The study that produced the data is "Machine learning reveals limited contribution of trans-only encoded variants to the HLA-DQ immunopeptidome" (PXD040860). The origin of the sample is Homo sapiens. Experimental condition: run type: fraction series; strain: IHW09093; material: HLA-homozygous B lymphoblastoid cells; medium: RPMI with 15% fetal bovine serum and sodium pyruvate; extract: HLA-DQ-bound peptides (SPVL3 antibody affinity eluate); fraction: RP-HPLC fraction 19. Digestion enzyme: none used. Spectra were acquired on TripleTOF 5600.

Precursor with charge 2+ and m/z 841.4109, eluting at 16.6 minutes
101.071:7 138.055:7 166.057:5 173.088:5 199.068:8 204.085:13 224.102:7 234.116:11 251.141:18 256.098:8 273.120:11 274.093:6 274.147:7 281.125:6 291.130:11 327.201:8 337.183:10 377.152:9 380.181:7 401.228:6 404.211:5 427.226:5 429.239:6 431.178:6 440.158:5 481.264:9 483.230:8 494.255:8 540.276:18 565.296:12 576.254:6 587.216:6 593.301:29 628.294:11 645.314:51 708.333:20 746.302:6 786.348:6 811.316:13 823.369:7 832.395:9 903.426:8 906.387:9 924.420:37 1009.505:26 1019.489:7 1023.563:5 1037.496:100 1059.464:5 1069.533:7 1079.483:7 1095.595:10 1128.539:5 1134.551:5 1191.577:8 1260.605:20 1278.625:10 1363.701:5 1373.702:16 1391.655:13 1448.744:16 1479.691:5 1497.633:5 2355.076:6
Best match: IHENVDTDLPGSLGQS
Posterior probability: 99%
Modifications: none
Chemical formula: C70H112N20O28
Theoretical neutral mass: 1680.7955 Da
Intensity explained: 67%
Order not shown by the fragments: I1-H2, T7-D8, Q15-S16
Fragment annotation:
234.116  y2 +QS
291.130  y3 +G
404.211  y4 +L
645.314  y7 +PGS
251.141  b2 +IH
380.181  b3 +E
494.255  b4 +N
593.301  b5 +V
708.333  b6 +D
924.420  b8 +TD
1037.496  b9 +L
1134.551  b10 +P
1191.577  b11 +G
1278.625  b12 +S
1391.655  b13 +L
1448.744  b14 +G
273.120  y3-H2O
274.093  y3-NH3
628.294  y7-NH3
906.387  b8-H2O
1019.489  b9-H2O
1260.605  b12-H2O
1373.702  b13-H2O
1009.505  a9
1363.701  a13
832.395  precursor-H2O++
427.226  internal-TDLP
431.178  internal-VDTD
540.276  internal-PGSLGQ
101.071  Imm-Q